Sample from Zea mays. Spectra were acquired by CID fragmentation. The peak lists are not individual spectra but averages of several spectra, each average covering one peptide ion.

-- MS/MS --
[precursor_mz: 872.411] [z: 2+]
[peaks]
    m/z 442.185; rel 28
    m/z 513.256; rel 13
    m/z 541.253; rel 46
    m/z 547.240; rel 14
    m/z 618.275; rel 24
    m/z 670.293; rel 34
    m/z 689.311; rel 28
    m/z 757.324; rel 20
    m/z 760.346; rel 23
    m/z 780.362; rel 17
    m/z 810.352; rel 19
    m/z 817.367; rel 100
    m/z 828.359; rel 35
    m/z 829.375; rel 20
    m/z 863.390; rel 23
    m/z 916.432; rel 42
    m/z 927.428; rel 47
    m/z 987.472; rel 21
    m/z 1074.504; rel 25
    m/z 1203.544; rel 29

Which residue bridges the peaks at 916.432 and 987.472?
The interval measures 71.040 and matches alanine (A), residue mass 71.037.

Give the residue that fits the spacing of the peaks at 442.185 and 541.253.
The distance between the peaks is 99.068, which fits the residue mass of valine (V), 99.068.

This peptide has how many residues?
It has 18 residues.

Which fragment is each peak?
817.367: y9; 927.428: b9; 541.253: b5; 916.432: y10; 828.359: b8; 670.293: b6; 1203.544: y13; 442.185: b4; 689.311: y7; 1074.504: y12; 618.275: y6; 760.346: y8; 863.390: prec-H2O++; 987.472: y11; 829.375: b8 M+1; 757.324: b7; 810.352: b8-H2O; 780.362: y16++; 547.240: y5; 513.256: a5

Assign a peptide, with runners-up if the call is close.
SPQEVESAVGAAAADDAR (prob. 0.99)

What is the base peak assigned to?
m/z 817.367 is identified as y9, representing the last 9 residues (GAAAADDAR), charge 1+.

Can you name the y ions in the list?
y5, y6, y7, y8, y9, y10, y11, y12, y13 and y16.

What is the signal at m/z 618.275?
Identity of m/z 618.275: y6 - the last 6 residues (AADDAR), charge 1+.

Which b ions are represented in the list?
b4, b5, b6, b7, b8 and b9.